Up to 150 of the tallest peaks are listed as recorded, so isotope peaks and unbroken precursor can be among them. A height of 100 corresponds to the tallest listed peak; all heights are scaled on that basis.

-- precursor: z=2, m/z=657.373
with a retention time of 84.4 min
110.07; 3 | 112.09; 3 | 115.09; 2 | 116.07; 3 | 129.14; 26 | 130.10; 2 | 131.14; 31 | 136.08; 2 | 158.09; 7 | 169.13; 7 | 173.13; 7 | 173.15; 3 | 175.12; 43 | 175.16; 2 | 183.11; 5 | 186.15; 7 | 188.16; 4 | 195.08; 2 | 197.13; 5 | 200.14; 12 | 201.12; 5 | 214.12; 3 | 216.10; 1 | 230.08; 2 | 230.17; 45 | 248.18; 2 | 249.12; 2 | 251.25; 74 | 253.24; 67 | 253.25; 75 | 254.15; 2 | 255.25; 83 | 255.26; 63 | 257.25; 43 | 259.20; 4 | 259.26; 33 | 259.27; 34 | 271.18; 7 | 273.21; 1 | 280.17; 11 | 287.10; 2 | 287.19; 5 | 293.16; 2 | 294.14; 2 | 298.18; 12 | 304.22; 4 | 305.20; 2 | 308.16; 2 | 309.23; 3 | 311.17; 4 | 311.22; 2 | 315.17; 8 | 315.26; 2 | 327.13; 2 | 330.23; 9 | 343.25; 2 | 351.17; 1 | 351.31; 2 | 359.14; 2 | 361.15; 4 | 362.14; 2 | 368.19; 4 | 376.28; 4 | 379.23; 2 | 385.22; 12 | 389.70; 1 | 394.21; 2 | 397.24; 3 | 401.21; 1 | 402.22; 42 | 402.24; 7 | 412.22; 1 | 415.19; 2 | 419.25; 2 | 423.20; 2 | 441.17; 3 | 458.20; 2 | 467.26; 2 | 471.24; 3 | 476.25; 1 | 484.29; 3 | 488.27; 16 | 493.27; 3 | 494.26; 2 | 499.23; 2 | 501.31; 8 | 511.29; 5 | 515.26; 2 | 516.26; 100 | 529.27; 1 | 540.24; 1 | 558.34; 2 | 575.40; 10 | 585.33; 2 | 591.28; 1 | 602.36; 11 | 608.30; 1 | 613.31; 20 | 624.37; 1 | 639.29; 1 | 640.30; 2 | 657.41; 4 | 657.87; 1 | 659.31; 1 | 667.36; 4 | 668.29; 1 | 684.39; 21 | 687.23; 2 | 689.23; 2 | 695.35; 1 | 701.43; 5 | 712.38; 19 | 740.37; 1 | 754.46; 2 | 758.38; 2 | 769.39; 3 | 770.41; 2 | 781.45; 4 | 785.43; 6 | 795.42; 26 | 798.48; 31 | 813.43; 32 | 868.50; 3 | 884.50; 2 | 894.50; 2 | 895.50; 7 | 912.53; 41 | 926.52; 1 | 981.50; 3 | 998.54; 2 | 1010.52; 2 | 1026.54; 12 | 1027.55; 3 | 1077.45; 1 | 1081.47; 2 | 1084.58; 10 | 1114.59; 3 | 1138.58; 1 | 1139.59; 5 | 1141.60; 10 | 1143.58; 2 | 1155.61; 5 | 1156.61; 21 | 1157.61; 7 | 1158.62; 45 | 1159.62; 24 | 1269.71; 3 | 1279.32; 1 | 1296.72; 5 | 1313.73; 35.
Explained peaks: 175.12 y1, 402.24 y3, 501.31 y4, 602.36 y5, 701.43 y6, 798.48 y7, 912.53 y8, 287.19 b1, 402.22 b2, 516.26 b3, 613.31 b4, 712.38 b5, 813.43 b6, 1026.54 b8, 158.09 y1-17, 271.18 y2-17, 385.22 y3-17, 484.29 y4-17, 585.33 y5-17, 781.45 y7-17, 895.50 y8-17, 1010.52 y9-17, 499.23 b3-17, 695.35 b5-17, 795.42 b6-18, 894.50 b7-18, 259.20 a1, 488.27 a3, 684.39 a5, 785.43 a6, 998.54 a8, 1313.73 precursor, 280.17 int PVT-18, 298.18 int PVT, 311.17 int NPV, 315.17 int TVN, 327.13 int DNP, 397.24 int PVTV, 412.22 int NPVT, 511.29 int PVTVN, 624.37 int PVTVNI, 112.09 imm(R-17), 230.17 tag ion, 129.14 tag reporter, 131.14 tag reporter, 1027.55 b8 isotope
Potential peptides: {"[TMT6plex]-GDNPVTVNIR": "near certain"}
Mods: a TMT 6/10/11-plex tag on the N-terminus
Molecular formula: C53[13C]4H97N16[15N]O18
Calculated monoisotopic mass: 1312.7302 Da
Intensity explained: 45%
Bonds covered: 9 of 9
Protein match: VWFD domain-containing protein (MGAL_10B075027, A0A8B6DL53)
Residues: 528-537
Species: Mytilus galloprovincialis
Neutral mass: 1312.731 Da
Residues whose order the peaks leave open: none

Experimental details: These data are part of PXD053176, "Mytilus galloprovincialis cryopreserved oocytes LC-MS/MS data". The biological material was derived from Mytilus galloprovincialis. The sample: material: oocytes; multiplexed conditions: seawater control, DMSO 1.5 M, ethylene glycol 1.5 M, each cryoprotectant with flash freezing or monitored slow freezing; fraction: 3. Proteolytic enzyme: trypsin. Mass spectrometer used: LTQ Orbitrap Elite.